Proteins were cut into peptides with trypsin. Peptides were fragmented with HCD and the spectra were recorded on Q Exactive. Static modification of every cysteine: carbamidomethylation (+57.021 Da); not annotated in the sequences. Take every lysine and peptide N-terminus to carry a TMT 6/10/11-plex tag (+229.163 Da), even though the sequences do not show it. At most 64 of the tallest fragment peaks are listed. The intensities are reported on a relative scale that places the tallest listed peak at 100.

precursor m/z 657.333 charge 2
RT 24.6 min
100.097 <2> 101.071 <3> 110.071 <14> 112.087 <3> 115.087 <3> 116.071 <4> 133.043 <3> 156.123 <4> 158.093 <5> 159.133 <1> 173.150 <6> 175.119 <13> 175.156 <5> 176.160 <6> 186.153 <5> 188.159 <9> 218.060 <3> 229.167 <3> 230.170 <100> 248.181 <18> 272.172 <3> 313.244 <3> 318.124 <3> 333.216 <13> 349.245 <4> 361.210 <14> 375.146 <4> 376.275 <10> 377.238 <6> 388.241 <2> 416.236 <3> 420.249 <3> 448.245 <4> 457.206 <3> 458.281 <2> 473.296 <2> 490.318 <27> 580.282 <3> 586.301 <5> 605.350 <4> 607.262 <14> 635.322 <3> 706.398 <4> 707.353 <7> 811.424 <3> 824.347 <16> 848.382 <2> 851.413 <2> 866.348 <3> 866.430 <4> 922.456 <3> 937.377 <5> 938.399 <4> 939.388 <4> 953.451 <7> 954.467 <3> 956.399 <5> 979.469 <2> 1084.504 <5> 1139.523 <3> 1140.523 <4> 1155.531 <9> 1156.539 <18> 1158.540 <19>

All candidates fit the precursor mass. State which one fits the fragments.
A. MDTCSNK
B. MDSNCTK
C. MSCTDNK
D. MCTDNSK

Answer: C
Matched b and y ions stand at 6 for A, 4 for B, 10 for C and 4 for D.

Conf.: 99%
Ion assignments: [(133.043, "imm. C(cam)"), (230.170, "whole tag"), (333.216, "a1"), (361.210, "b1"), (376.275, "y1"), (420.249, "a2"), (448.245, "b2"), (473.296, "y2-NH3"), (490.318, "y2"), (580.282, "a3"), (605.350, "y3"), (706.398, "y4"), (824.347, "b5"), (866.430, "y5"), (938.399, "b6"), (953.451, "y6")]